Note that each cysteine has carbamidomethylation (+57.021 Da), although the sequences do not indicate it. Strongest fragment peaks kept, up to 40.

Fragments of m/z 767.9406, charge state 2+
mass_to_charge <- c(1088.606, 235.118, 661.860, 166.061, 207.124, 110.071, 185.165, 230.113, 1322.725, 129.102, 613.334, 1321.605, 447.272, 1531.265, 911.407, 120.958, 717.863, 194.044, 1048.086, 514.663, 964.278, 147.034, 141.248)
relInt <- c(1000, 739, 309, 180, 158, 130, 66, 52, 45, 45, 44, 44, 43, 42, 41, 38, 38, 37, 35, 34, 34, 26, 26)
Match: VLPHPVFQELTVR
ID confidence: 0.90
Other possibilities: n/a
Monoisotopic mass: 1533.8667 Da
Bonds covered: 3 of 12
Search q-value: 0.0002
Taxon: Bacillus subtilis
Precursor neutral mass: 1533.867 Da
Annotated peaks:
1088.606 y9
235.118 internal-PH
661.860 y11++
207.124 internal-PH-CO
110.071 immonium H
185.165 a2
1322.725 y11
613.334 y10++
447.272 b4

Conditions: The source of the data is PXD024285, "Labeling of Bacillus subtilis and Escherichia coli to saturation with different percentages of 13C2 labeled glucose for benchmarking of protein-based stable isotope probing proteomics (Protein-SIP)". The study's record names Escherichia coli and Bacillus subtilis subsp. subtilis 6051-HGW. Experimental condition: strain: ATCC 6051; material: cells; medium: Bacillus minimal medium with glucose; treatment: glucose-2-13C labeling; dose: 0% 13C2 glucose (natural abundance). For digestion, trypsin was used. The instrument was Q Exactive Plus, and the fragmentation method was HCD.